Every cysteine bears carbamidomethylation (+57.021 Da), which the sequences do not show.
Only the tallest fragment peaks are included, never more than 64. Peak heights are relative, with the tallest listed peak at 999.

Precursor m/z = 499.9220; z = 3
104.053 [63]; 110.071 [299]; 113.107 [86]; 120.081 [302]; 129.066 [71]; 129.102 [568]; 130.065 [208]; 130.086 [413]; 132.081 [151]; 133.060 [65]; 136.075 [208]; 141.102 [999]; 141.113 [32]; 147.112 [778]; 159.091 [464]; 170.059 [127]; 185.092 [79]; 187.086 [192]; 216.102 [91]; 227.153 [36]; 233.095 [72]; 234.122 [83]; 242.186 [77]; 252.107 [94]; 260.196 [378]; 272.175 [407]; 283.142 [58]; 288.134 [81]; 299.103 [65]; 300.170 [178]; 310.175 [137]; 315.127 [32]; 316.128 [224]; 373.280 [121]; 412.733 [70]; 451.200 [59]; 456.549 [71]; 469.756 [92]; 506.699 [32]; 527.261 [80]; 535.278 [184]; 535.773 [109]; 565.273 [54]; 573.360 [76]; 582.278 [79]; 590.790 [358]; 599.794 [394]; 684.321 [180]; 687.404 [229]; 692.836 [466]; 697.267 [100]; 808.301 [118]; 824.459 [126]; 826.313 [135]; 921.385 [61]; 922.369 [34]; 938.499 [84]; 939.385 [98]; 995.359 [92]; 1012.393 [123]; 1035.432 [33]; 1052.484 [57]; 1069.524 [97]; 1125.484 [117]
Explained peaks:
104.05,imm M
110.07,imm H
129.10,y1-H2O
130.09,y1-NH3
147.11,y1
159.09,imm W
242.19,y2-H2O
252.11,int(NH)
260.20,y2
272.18,a2
288.13,int(WE-CO)
300.17,b2
315.13,int(NAE)
316.13,int(WE)
373.28,y3
412.73,y7++
469.76,y8++
535.28,y9++
573.36,y5
590.79,y10-H2O++
599.79,y10++
684.32,y11-NH3++
687.40,y6
692.84,y11++
824.46,y7
938.50,y8
1125.48,b9
Call: IWEMNHNAEILK
Assignment confidence: very high
Modifications: none
Molecular formula: C67H104N18O19S
Mass error: -0.3 ppm
Bond coverage: 10 of 11
Source protein: Exosome complex exonuclease RRP44 (DIS3, Q9Y2L1)
Protein positions: 563-574
Taxon: Homo sapiens
Observed mass: 1496.744 Da
Stretches of unproven order: A8-E9

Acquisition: Species: Homo sapiens. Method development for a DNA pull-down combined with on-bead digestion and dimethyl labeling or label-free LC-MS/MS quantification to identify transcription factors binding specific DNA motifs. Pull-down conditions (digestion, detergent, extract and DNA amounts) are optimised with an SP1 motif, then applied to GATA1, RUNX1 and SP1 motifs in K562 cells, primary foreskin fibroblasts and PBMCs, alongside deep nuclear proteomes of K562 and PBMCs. Precursors were fragmented using HCD.